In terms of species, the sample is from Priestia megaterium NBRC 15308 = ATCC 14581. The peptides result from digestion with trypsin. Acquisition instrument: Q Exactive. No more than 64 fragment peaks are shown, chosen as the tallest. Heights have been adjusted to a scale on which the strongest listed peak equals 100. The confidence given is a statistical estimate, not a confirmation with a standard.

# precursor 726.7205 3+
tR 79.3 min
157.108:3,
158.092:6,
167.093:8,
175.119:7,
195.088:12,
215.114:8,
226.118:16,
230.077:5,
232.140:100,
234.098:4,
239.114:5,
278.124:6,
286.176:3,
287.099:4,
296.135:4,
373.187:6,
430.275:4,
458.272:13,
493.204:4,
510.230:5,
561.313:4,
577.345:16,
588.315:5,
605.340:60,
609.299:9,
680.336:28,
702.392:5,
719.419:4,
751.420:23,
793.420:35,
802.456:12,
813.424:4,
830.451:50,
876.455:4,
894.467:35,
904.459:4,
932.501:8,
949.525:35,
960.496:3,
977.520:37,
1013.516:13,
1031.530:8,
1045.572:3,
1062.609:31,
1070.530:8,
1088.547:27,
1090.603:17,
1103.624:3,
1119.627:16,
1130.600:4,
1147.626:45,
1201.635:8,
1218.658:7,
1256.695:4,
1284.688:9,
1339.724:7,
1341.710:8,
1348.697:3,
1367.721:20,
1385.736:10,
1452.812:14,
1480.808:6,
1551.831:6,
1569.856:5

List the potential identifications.
- RSTIFPQFIGHTIAVYDGR | 99%

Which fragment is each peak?
157.108 = y1-H2O, 158.092 = y1-NH3, 167.093 = internal GH-CO, 175.119 = y1, 195.088 = internal GH, 215.114 = y2-NH3, 226.118 = internal PQ, 232.140 = y2, 239.114 = internal HT, 278.124 = internal GHT-H2O, 286.176 = internal TIA, 296.135 = internal GHT, 373.187 = internal FPQ, 430.275 = a4, 458.272 = b4, 493.204 = y4-NH3, 510.230 = y4, 577.345 = a5, 588.315 = b5-NH3, 605.340 = b5, 609.299 = y5, 680.336 = y6, 702.392 = b6, 793.420 = y7, 802.456 = a7, 813.424 = b7-NH3, 830.451 = b7, 876.455 = y8-H2O, 894.467 = y8, 949.525 = a8, 960.496 = b8-NH3, 977.520 = b8, 1013.516 = y9-H2O, 1031.530 = y9, 1062.609 = a9, 1070.530 = y10-H2O, 1088.547 = y10, 1090.603 = b9, 1119.627 = a10, 1130.600 = b10-NH3, 1147.626 = b10, 1201.635 = y11, 1256.695 = a11, 1284.688 = b11, 1348.697 = y12, 1367.721 = b12-H2O, 1385.736 = b12, 1480.808 = b13-H2O, 1551.831 = b14-H2O, 1569.856 = b14

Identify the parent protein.
Small ribosomal subunit protein uS19 (rpsS, A0A0B6AYV7), residues 37 to 55.

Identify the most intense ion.
At m/z 232.140 the ion is y2, which denotes the last 2 residues (GR), charge 1+.

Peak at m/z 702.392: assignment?
The peak at m/z 702.392 is assigned to b6, which represents the first 6 residues (RSTIFP), charge 1+.